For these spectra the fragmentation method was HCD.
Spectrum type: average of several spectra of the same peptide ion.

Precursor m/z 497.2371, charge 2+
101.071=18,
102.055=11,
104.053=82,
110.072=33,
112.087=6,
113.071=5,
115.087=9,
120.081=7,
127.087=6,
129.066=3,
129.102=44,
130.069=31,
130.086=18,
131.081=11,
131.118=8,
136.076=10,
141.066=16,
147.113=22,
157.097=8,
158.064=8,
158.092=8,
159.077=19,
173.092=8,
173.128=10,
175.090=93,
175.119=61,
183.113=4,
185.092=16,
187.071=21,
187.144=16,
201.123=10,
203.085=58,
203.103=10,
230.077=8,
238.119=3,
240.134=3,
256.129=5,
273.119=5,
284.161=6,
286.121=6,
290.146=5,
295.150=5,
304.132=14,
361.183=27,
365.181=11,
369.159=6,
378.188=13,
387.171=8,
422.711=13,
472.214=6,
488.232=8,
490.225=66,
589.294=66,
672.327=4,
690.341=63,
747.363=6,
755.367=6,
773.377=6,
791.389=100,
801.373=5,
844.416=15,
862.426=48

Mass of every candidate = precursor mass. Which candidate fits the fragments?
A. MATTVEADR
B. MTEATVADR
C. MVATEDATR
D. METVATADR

A = MATTVEADR. The matched b and y ions number 11 for A, 4 for B, 2 for C and 4 for D.

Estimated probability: 99%
Marked peaks: y1 175.119; y2 290.146; y3 361.183; y4 490.225; y5 589.294; y5++ 295.150; y6 690.341; y7 791.389; y8 862.426; b2 203.085; b3 304.132; y1-NH3 158.092; y2-NH3 273.119; y4-H2O 472.214; y6-H2O 672.327; y7-H2O 773.377; y8-H2O 844.416; y8-H2O++ 422.711; b3-H2O 286.121; b4-H2O 387.171; a2 175.090; precursor-H2O++ 488.232; AD-CO internal 159.077; AT internal 173.092; TV-CO internal 173.128; TV-H2O internal 183.113; TT-H2O internal 185.092; AD internal 187.071; TV internal 201.123; TT internal 203.103; immonium E 102.055; immonium M 104.053; immonium R-NH3 112.087